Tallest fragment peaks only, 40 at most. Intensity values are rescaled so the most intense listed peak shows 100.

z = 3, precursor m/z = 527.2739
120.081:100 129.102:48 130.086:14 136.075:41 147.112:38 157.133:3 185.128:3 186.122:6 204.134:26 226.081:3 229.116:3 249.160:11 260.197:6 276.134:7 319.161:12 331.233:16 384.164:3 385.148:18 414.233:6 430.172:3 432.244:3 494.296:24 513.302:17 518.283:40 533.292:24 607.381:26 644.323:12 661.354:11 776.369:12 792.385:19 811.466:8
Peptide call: GKDLVFQMQTLDGK (0.99)
PTMs: none; Molecular formula: C69H114N18O22S; Theoretical neutral mass: 1578.8076 Da; Mass error: -4.9 ppm; Precursor neutral mass: 1578.800 Da; Order not shown by the fragments: G1-K2, D3-L4, F6-Q7
Fragment matches:
- imm F, 120.081
- y1-H2O, 129.102
- y1, 147.112
- y2, 204.134
- y5, 533.292
- y7, 792.385
- b5, 513.302
- y1-NH3, 130.086
- y3, 319.161
- y6-NH3, 644.323
- y6, 661.354
- internal FQ, 276.134
- b2, 186.122
- b4, 414.233
- y4, 432.244
- internal DL, 229.116

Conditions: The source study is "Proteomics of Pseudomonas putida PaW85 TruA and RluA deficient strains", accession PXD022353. The sample was taken from Pseudomonas putida KT2440. Sample details: strain: PaW85 (KT2440 isogenic); material: whole cells; genotype: wild type; medium: M9 glucose + casamino acids; time: mid-log phase. The enzyme used for digestion was trypsin. Note that the instrument was LTQ Orbitrap XL.